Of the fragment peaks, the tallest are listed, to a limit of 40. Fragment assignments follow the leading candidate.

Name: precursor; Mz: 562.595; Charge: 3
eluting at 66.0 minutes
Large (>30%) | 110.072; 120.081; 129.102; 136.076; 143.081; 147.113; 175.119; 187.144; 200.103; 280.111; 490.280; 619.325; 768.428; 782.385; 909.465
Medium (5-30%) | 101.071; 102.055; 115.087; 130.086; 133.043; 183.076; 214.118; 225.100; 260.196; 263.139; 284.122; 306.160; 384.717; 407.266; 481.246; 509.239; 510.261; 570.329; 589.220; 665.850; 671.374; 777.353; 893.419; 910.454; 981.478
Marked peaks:
m/z 147.113: y1 +K
m/z 260.196: y2 +I
m/z 407.266: y3 +F
m/z 570.329: y4 +Y
m/z 671.374: y5 +T
m/z 768.428: y6 +P
m/z 384.717: y6^2
m/z 589.220: b5
m/z 129.102: y1-18
m/z 130.086: y1-17
m/z 133.043: a1
m/z 280.111: a2
m/z 509.239: internal-PTYF
m/z 101.071: imm. Q
m/z 110.072: imm. H
m/z 120.081: imm. F
m/z 136.076: imm. Y
Proposed sequence: C(cam)FSHGQSNPTYFIK
Reliability: near certain
Lower-ranked matches: none close
Elemental formula: C76H108N20O22S | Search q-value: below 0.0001 | Observed mass: 1684.763 Da | Stretches of unproven order: C1-G5, Q6-N8

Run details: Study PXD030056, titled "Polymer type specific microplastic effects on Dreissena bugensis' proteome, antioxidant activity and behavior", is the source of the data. The sample analysed here came from Dreissena rostriformis bugensis. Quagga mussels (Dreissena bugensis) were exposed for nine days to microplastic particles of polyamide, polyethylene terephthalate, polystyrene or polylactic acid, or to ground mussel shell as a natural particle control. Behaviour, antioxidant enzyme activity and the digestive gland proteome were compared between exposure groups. Recorded for this sample: material: digestive gland. The proteins underwent trypsin digestion. Instrument used: Q Exactive HF-X.